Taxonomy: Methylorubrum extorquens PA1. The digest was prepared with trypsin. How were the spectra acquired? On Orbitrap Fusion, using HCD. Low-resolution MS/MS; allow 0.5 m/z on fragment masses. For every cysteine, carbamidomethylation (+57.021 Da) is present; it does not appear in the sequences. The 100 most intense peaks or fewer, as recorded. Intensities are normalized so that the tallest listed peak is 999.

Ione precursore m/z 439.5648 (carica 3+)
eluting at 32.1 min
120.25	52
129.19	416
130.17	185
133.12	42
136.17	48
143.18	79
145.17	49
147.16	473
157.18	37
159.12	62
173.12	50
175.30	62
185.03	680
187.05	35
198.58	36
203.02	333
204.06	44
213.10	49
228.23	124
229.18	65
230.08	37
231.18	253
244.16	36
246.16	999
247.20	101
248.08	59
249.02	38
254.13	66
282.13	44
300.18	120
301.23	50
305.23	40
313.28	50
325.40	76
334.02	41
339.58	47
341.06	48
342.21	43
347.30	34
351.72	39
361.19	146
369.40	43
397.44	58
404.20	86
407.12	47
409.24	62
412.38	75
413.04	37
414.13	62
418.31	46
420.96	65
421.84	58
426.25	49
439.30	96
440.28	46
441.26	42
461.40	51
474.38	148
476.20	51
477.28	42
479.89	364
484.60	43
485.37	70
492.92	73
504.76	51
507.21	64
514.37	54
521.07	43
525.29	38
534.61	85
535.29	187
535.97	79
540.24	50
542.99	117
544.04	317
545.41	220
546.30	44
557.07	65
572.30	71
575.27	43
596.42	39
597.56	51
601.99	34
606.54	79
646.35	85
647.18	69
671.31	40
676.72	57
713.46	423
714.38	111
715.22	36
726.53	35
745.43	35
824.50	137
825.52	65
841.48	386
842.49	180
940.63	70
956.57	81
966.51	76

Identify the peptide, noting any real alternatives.
1. DDQGRVTALDVK	99%

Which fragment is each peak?
m/z 147.16: y1 +K
m/z 246.16: y2 +V
m/z 361.19: y3 +D
m/z 474.38: y4 +L
m/z 545.41: y5 +A
m/z 646.35: y6 +T
m/z 745.43: y7 +V
m/z 479.89: y9(2+) +GR
m/z 544.04: y10(2+) +Q
m/z 231.18: b2 +DD
m/z 572.30: b5 +QGR
m/z 671.31: b6 +V
m/z 956.57: b9 +TAL
m/z 129.19: y1-H2O
m/z 228.23: y2-H2O
m/z 203.02: a2
m/z 546.30: y5 iso1

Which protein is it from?
Co-chaperonin GroES (groES, B7KWC2), residues 49 to 60.

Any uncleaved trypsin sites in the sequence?
n = 1; after R5.